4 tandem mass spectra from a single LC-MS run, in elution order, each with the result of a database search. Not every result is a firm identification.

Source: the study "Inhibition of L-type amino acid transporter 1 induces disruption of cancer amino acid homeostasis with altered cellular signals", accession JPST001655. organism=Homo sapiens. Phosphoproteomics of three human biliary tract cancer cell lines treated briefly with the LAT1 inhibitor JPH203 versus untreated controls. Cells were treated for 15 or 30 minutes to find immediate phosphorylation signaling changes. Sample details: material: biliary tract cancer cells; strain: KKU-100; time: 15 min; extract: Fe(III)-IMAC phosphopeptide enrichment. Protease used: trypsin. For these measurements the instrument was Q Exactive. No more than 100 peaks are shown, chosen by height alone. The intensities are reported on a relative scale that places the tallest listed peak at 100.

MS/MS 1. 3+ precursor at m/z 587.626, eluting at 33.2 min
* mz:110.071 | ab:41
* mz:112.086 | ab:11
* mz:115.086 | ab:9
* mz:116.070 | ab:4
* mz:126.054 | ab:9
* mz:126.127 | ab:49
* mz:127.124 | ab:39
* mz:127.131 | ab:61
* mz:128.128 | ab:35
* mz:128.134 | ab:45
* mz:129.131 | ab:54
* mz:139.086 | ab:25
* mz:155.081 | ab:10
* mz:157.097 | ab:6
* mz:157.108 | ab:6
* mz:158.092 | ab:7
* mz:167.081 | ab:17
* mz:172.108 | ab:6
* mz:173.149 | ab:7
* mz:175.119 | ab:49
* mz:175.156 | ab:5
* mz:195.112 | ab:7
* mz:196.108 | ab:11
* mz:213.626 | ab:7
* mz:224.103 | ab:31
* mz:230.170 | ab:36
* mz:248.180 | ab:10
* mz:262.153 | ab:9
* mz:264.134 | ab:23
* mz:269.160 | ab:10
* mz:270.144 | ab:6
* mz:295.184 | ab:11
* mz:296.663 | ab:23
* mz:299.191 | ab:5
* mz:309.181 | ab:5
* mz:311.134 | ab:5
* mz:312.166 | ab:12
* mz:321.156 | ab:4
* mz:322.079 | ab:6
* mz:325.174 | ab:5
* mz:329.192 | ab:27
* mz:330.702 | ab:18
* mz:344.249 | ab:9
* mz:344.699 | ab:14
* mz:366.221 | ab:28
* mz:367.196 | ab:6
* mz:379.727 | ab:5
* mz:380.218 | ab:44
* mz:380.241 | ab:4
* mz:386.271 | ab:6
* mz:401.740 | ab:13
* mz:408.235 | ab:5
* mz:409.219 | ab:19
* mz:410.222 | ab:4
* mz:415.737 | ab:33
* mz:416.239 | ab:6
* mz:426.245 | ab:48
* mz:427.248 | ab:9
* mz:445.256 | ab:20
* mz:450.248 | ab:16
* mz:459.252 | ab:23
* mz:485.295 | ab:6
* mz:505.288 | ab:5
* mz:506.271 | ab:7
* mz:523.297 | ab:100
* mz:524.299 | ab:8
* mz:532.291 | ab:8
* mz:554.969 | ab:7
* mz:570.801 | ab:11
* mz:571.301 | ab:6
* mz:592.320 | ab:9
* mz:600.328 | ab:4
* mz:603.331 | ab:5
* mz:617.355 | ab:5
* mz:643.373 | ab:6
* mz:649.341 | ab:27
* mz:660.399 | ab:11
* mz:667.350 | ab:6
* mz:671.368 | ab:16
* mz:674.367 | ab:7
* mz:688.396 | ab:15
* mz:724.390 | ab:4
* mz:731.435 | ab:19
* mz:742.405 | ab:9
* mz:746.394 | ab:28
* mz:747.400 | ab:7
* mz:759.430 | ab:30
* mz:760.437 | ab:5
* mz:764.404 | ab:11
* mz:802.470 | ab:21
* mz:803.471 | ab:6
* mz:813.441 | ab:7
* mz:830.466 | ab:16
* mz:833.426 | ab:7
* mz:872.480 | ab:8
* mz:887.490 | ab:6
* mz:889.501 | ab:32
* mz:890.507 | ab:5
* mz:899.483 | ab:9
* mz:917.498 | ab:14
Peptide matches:
  (tmt)-RGSSAAASPGS(ph)PPPGR [98%]
Theoretical neutral mass: 1759.8570 Da
Source protein: Serine/threonine-protein kinase 32C (STK32C, Q86UX6)
Residues: 8-23
Fragment matches: 112.086 Imm-R-NH3; 126.127 tag reporter; 127.124 tag reporter; 127.131 tag reporter; 128.128 tag reporter; 128.134 tag reporter; 129.131 tag reporter; 155.081 internal PG; 157.108 y1-H2O+; 158.092 y1-NH3+; 175.119 y1+; 195.112 internal PP; 213.626 y4++; 230.170 whole tag; 262.153 y5++; 296.663 y6-H3PO4++; 309.181 b4++; 312.166 y3-NH3+; 322.079 internal PGS(ph); 325.174 y7-H3PO4++; 329.192 y3+; 344.699 b5++; 380.218 b6++; 386.271 b1+; 408.235 y4-H2O+; 409.219 y4-NH3+; 410.222 y4-NH3+ isotope; 415.737 b7++; 416.239 b7++ isotope; 426.245 y4+; 427.248 y4+ isotope; 450.248 b8-H2O++; 459.252 b8++; 506.271 y5-NH3+; 523.297 y5+; 524.299 y5+ isotope; 554.969 precursor-H3PO4+++; 570.801 b11-H3PO4++; 571.301 b11-H3PO4++ isotope; 592.320 y6-H3PO4+; 600.328 b4-NH3+; 617.355 b4+; 649.341 y7-H3PO4+; 660.399 a5+; 671.368 b5-NH3+; 688.396 b5+; 731.435 a6+; 742.405 b6-NH3+; 746.394 y8-H3PO4+; 747.400 y8-H3PO4+ isotope; 759.430 b6+; 760.437 b6+ isotope; 802.470 a7+; 803.471 a7+ isotope; 813.441 b7-NH3+; 830.466 b7+; 833.426 y9-H3PO4+; 889.501 a8+; 890.507 a8+ isotope; 899.483 b8-H2O+; 917.498 b8+

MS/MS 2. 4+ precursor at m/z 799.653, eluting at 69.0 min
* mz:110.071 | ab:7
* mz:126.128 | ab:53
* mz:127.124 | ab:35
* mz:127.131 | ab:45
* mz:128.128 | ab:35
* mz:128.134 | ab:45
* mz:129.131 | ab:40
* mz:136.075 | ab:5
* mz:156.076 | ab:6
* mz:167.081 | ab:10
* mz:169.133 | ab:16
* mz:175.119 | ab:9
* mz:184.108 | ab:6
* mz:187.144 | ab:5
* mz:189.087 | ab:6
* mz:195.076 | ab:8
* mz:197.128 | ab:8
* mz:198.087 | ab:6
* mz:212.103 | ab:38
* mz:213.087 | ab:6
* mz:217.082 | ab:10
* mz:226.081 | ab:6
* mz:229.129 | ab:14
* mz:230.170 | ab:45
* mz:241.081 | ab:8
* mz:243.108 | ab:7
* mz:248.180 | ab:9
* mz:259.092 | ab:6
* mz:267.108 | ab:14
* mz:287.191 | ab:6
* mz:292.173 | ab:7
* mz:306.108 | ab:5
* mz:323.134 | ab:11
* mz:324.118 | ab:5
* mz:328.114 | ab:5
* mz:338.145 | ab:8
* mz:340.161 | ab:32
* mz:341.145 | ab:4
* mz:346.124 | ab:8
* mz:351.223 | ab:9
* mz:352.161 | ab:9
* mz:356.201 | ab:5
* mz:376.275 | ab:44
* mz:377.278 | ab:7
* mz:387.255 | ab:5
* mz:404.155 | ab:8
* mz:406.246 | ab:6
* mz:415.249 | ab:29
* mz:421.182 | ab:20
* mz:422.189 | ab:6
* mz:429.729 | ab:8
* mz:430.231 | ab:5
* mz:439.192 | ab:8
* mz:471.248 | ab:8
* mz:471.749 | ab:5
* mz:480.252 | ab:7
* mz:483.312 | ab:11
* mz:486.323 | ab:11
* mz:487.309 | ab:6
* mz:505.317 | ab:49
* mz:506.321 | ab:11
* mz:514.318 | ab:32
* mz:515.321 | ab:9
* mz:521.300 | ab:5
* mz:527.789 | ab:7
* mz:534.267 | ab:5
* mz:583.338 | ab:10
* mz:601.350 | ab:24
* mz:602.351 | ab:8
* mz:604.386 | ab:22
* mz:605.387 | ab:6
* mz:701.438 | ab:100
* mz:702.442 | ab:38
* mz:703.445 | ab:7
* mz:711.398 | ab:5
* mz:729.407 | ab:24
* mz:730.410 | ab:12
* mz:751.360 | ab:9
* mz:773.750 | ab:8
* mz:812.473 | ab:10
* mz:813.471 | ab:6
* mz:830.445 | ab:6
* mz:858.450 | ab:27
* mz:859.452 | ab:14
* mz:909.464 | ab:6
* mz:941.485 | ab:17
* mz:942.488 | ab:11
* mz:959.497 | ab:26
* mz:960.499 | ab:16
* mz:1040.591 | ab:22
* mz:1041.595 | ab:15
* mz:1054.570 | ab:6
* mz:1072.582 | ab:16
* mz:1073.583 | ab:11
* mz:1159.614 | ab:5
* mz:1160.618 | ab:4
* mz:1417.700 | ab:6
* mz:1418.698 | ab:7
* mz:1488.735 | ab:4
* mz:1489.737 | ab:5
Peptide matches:
  (tmt)-GQVSQETLSEEASS(ph)QATLPNQPVEK(tmt) [40%]
  (tmt)-GQVSQETLSEEAS(ph)SQATLPNQPVEK(tmt) [30%]
  (tmt)-GQVSQETLSEEASSQAT(ph)LPNQPVEK(tmt) [30%]
Same sequence; the site is what is uncertain.
Source protein: Fanconi anemia group I protein (FANCI, Q9NVI1)
Residues: 1108-1132
Fragment matches (top candidate): 126.128 tag reporter; 127.124 tag reporter; 127.131 tag reporter; 128.128 tag reporter; 128.134 tag reporter; 129.131 tag reporter; 169.133 internal PV-CO; 184.108 internal PN-CO; 189.087 internal SE-CO; 197.128 internal PV; 212.103 internal PN; 217.082 internal SE; 230.170 whole tag; 241.081 internal EE-H2O; 243.108 internal NQ; 259.092 internal EE; 287.191 b1+; 328.114 internal SEE-H2O; 340.161 internal PNQ; 346.124 internal SEE; 351.223 y4++; 376.275 y1+; 377.278 y1+ isotope; 387.255 a2+; 406.246 y5-H2O++; 415.249 b2+; 486.323 a3+; 487.309 y2-H2O+; 505.317 y2+; 506.321 y2+ isotope; 514.318 b3+; 515.321 b3+ isotope; 583.338 b4-H2O+; 601.350 b4+; 602.351 b4+ isotope; 604.386 y3+; 605.387 y3+ isotope; 701.438 y4+; 702.442 y4+ isotope; 703.445 y4+ 2nd isotope; 711.398 b5-H2O+; 729.407 b5+; 730.410 b5+ isotope; 812.473 y5-NH3+; 813.471 y5-NH3+ isotope; 858.450 b6+; 859.452 b6+ isotope; 941.485 b7-H2O+; 942.488 b7-H2O+ isotope; 959.497 b7+; 960.499 b7+ isotope; 1040.591 y7+; 1041.595 y7+ isotope; 1054.570 b8-H2O+; 1072.582 b8+; 1073.583 b8+ isotope; 1159.614 b9+; 1160.618 b9+ isotope; 1417.700 b11+; 1418.698 b11+ isotope; 1488.735 b12+; 1489.737 b12+ isotope

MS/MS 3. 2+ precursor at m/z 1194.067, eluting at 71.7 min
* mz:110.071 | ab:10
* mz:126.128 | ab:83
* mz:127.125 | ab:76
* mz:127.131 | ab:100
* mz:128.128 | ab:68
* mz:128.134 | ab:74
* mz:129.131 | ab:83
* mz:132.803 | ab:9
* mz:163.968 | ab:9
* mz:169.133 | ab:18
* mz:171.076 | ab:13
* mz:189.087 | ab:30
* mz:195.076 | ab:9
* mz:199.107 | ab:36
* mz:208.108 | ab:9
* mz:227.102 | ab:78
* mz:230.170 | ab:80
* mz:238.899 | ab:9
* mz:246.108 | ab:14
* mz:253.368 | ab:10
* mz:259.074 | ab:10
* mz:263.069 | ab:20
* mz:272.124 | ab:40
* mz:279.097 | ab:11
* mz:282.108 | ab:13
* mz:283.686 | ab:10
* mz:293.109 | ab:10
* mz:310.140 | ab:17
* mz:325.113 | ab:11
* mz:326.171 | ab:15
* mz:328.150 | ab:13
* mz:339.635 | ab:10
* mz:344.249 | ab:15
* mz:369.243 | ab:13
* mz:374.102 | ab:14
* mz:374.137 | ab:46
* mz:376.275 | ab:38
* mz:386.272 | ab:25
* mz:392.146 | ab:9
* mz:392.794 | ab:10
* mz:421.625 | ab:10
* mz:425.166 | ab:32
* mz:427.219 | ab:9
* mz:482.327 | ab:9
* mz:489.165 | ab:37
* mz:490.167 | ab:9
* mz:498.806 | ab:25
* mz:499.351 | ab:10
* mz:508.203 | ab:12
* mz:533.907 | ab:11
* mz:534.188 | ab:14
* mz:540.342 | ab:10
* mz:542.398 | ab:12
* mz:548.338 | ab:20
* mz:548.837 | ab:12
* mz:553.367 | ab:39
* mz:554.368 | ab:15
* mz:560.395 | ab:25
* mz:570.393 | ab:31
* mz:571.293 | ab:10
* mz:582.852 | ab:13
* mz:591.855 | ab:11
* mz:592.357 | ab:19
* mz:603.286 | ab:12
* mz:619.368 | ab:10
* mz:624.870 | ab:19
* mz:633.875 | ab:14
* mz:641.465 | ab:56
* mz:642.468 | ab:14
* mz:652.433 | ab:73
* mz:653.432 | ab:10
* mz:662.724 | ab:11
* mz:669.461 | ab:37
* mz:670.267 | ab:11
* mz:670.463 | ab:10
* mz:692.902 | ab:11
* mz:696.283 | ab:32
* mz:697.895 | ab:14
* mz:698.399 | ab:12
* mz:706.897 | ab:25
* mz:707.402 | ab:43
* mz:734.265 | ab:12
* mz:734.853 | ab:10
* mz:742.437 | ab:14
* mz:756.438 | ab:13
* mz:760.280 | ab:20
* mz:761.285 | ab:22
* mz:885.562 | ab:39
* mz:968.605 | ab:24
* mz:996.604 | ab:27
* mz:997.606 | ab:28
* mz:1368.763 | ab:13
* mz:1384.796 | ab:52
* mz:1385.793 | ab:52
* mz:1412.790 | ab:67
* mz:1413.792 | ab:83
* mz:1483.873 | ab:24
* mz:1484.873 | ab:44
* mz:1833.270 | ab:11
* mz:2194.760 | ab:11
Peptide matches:
  (tmt)-RLAVPTEVSTEVPEM(ox)DTS(ph)T [80%]
  (tmt)-RLAVPTEVSTEVPEM(ox)DT(ph)ST [15%]
Same sequence; the site is what is uncertain.
Source protein: Zinc finger protein 593 (ZNF593, O00488)
Residues: 116-134
Fragment matches (top candidate): 126.128 tag reporter; 127.125 tag reporter; 127.131 tag reporter; 128.128 tag reporter; 128.134 tag reporter; 129.131 tag reporter; 189.087 y2-H3PO4+; 230.170 whole tag; 310.140 internal PTE-H2O; 326.171 internal EVP; 328.150 internal PTE; 374.137 internal PEM(ox); 386.272 b1+; 427.219 internal VPTE; 482.327 b2-NH3+; 489.165 internal PEM(ox)D; 490.167 internal PEM(ox)D isotope; 499.351 b2+; 542.398 a3+; 553.367 b3-NH3+; 554.368 b3-NH3+ isotope; 570.393 b3+; 582.852 b9-H2O++; 591.855 b9++; 641.465 a4+; 642.468 a4+ isotope; 652.433 b4-NH3+; 653.432 b4-NH3+ isotope; 669.461 b4+; 670.463 b4+ isotope; 697.895 b11-H2O++; 698.399 b11-H2O++ isotope; 706.897 b11++; 707.402 b11++ isotope; 756.438 b12++; 968.605 a7+; 996.604 b7+; 997.606 b7+ isotope; 1384.796 a11+; 1385.793 a11+ isotope; 1412.790 b11+; 1413.792 b11+ isotope

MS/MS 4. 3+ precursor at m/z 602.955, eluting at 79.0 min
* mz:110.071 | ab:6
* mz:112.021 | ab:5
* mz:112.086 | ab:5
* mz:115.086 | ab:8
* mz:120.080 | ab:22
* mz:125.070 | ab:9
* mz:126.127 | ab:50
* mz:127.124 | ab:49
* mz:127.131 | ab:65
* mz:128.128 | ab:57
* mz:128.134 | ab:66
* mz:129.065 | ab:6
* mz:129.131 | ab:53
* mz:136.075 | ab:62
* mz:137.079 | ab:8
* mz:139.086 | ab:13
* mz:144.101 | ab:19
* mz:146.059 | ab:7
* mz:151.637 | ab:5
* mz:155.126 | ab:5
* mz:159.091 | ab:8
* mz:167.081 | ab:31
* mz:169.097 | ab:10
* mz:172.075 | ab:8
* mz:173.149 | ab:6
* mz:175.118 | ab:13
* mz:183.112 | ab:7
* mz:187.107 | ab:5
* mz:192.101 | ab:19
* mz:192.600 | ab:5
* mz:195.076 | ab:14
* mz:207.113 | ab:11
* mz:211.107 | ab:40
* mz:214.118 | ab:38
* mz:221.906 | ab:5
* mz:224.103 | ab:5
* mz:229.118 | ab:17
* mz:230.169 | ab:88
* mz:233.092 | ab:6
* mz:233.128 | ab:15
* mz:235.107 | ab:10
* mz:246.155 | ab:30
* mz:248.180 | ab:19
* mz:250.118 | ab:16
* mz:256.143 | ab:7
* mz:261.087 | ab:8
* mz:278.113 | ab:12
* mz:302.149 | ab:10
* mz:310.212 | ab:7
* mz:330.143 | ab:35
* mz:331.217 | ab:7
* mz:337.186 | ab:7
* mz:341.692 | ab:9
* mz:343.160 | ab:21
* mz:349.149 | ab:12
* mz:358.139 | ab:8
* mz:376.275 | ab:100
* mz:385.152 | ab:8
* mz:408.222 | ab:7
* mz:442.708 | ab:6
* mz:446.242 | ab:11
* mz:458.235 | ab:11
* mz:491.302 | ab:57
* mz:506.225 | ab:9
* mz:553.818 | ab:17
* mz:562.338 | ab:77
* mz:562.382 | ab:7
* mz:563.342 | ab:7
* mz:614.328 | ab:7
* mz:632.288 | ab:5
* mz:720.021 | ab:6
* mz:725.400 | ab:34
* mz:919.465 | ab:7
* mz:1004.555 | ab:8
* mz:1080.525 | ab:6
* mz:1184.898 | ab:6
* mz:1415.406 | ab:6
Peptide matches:
  (ac)-SVNYAAGLS(ph)PYADK(tmt) [99%]
Theoretical neutral mass: 1805.8440 Da
Source protein: NAD-dependent protein deacylase sirtuin-6 (SIRT6, Q8N6T7)
Residues: 2-15
Fragment matches: 126.127 tag reporter; 127.124 tag reporter; 127.131 tag reporter; 128.128 tag reporter; 128.134 tag reporter; 129.065 internal AG; 129.131 tag reporter; 136.075 Imm-Y; 137.079 Imm-Y isotope; 207.113 internal YA-CO; 211.107 b2-H2O+; 214.118 internal VN; 229.118 b2+; 230.169 whole tag; 235.107 internal YA; 246.155 y2++; 250.118 internal NY-CO; 278.113 internal NY; 343.160 b3+; 349.149 internal NYA; 376.275 y1+; 446.242 y6-H3PO4++; 491.302 y2+; 506.225 b4+; 562.338 y3+; 563.342 y3+ isotope; 725.400 y4+; 1004.555 y7-H3PO4+